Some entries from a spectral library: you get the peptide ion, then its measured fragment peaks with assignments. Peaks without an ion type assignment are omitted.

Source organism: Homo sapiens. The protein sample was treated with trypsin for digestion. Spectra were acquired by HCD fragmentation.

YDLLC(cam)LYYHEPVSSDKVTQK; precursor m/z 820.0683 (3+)
110.0707	6	immonium H
129.1019	17	y1-H2O+
136.0755	94	immonium Y
147.1122	12	y1+
201.1228	10	internal-VT
229.1176	7	internal-DL
244.1301	9	internal-DK
246.1258	13	internal-LC(cam)-CO
251.1019	29	a2+
274.1219	13	internal-LC(cam)
275.1690	10	y2+
279.0976	100	b2+
374.1758	7	b3-H2O+
376.2214	13	y3+
392.1811	63	b3+
475.2926	7	y4+
593.2382	7	internal-YYHE
677.8538	7	y12++
678.3607	10	y12++ 13C
759.3929	13	y13++
840.9104	24	y14++
897.4559	25	y15++
977.4694	79	y16++
1034.0225	28	y17++
1088.5950	42	y10+
1090.5654	34	y18++
1148.0770	28	y19++
Confidence in the match: 99%

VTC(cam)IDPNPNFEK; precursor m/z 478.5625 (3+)
102.0556	14	immonium E
120.0811	52	immonium F
129.1023	51	y1-H2O+
130.0864	29	y1-NH3+
133.0430	38	immonium C(cam)
147.1129	48	y1+
173.1287	28	a2+
183.1141	11	b2-H2O+
201.1233	23	b2+
258.1448	14	y2-H2O+
276.1566	14	y2+
309.1519	4	y5-NH3++
317.6626	27	y5++
343.1434	31	b3-H2O+
359.1729	19	internal-PNF
361.1542	15	b3+
375.1704	6	internal-TC(cam)I
389.1493	51	internal-C(cam)ID
423.2255	24	y3+
474.2433	4	b4+
488.2130	17	internal-PNFE
490.1988	15	internal-TC(cam)ID
520.2427	9	y4-NH3+
537.2689	24	y4+
571.2542	5	b5-H2O+
589.2672	12	b5+
616.3076	5	y5-H2O+
617.3040	10	y5-NH3+
634.3201	100	y5+
686.3076	3	b6+
748.3628	5	y6+
828.3967	4	y7-NH3+
845.4167	10	y7+
Confidence in the match: 99%

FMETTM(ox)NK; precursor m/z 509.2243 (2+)
120.0813	57	immonium F
129.1026	7	y1-H2O+
147.1127	1	y1+
233.0960	2	internal-ME-CO
244.1303	4	y2-NH3+
249.0902	1	internal-TM(ox)
251.1220	100	a2+
261.0912	6	internal-ME
261.1568	11	y2+
262.0883	5	internal-M(ox)N
279.1170	20	b2+
344.1931	2	y3-CH4SO+
361.1639	1	y6-H2O++
408.1963	8	y3+
426.6815	1	y7-H2O++
435.6925	1	y7++
445.2411	4	y4-CH4SO+
546.2864	13	y5-CH4SO+
610.2884	34	y5+
675.3331	38	y6-CH4SO+
721.3198	19	y6-H2O+
739.3304	70	y6+
852.3673	2	y7-H2O+
870.3701	21	y7+
Confidence in the match: 99%

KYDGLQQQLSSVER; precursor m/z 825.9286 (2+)
136.0763	6	immonium Y
175.1196	40	y1+
286.1386	5	internal-DGL
292.1656	36	b2+
304.1607	5	y2+
389.1785	7	b3-H2O+
407.1938	78	b3+
490.2640	20	y4+
549.3046	7	a5+
577.2972	74	b5+
680.3475	8	y12++
690.3782	32	y6+
705.3528	10	b6+
761.8849	10	y13++
816.3997	8	b7-NH3+
816.9272	28	p-H2O++
817.4186	88	p-NH3++
833.4146	9	b7+
929.4633	6	y8-NH3+
946.4957	67	y8+
961.4720	7	b8+
1057.5416	10	b9-NH3+
1074.5621	65	b9+
1187.6348	10	y10+
1188.6420	10	y10+ 13C
1244.6686	100	y11+
1342.6566	9	y12-NH3+
1359.6909	94	y12+
1476.7415	8	b13+
1522.7515	60	y13+
Confidence in the match: 99%

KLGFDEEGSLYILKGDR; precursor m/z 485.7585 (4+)
102.0548	97	immonium E
120.0807	59	immonium F
136.0757	20	immonium Y
175.1191	17	y1+
240.1353	16	internal-GSL-H2O
242.1865	9	b2+
258.1444	12	internal-GSL
299.2088	10	b3+
347.1686	23	y3+
351.2213	13	y6++
418.2795	7	a4+
432.7504	45	y7++
446.2797	13	b4+
449.1642	6	internal-GFDE
475.2631	31	y4+
561.3154	100	y10++
588.3463	57	y5+
616.8348	28	y11-H2O++
625.8411	20	y11++
690.3442	25	b6+
701.4305	36	y6+
864.4940	32	y7+
Confidence in the match: 99%